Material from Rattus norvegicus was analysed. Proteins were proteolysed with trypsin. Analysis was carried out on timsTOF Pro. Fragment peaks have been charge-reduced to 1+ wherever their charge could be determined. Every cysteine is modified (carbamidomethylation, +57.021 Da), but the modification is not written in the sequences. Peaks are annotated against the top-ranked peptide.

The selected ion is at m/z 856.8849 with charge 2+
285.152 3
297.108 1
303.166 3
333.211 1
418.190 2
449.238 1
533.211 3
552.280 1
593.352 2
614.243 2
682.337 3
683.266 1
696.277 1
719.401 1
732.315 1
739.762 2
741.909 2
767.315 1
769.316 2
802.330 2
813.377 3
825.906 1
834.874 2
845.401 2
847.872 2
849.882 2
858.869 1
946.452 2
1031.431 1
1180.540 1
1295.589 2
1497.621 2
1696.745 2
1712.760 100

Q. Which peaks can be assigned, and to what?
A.
333.21  y3 +SVK
682.34  y6 +YAD
845.40  y7 +Y
946.45  y8 +T
1180.54  y10 +YA
1295.59  y11 +N[Deamidated]
1497.62  y13 +SD
813.38  y14^2 +K
303.17  b3 +SKS
418.19  b4 +D
533.21  b5 +N[Deamidated]
696.28  b6 +Y
767.32  b7 +A
1031.43  b9 +TY
285.15  b3-H2O
847.87  p-H2O^2
1712.76  p

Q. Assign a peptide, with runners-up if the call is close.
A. SKSDN[Deamidated]YATYYADSVK
Conf.: 99%
Runners-up: n/a

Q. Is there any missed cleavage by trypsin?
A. Missed cleavages: 1; C-terminal to K2.

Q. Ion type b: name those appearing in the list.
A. b3, b4, b5, b6, b7 and b9.

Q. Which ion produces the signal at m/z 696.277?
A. At m/z 696.277: b6, corresponding to the first 6 residues (SKSDNY), charge 1+.